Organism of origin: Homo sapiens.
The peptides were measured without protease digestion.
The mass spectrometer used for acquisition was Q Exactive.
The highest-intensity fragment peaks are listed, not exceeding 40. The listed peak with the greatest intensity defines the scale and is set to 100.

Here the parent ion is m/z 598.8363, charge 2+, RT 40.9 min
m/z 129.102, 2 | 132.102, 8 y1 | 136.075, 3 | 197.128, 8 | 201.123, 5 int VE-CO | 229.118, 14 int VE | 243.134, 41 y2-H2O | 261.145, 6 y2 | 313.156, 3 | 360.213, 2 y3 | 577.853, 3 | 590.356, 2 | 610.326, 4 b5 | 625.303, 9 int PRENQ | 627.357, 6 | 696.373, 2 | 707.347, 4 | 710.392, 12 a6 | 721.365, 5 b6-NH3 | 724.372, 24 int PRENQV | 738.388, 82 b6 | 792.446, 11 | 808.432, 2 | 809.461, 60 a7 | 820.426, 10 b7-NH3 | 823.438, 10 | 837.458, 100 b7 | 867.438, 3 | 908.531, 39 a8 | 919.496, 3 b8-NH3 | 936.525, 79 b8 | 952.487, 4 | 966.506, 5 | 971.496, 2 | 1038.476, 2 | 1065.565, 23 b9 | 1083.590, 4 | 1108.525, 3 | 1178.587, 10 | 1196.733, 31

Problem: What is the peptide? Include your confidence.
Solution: LPRENQVVEL
How sure: very high, 99%
Lower-ranked matches: nothing close

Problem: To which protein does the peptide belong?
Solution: G-patch domain and KOW motifs-containing protein (GPKOW, Q92917), residues 450 to 459.

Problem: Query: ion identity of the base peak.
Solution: The peak at m/z 837.458 is b7: the first 7 residues (LPRENQV), charge 1+.

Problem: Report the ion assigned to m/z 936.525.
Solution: m/z: 936.525 | Ion: b8 | Description: the first 8 residues (LPRENQVV), charge 1+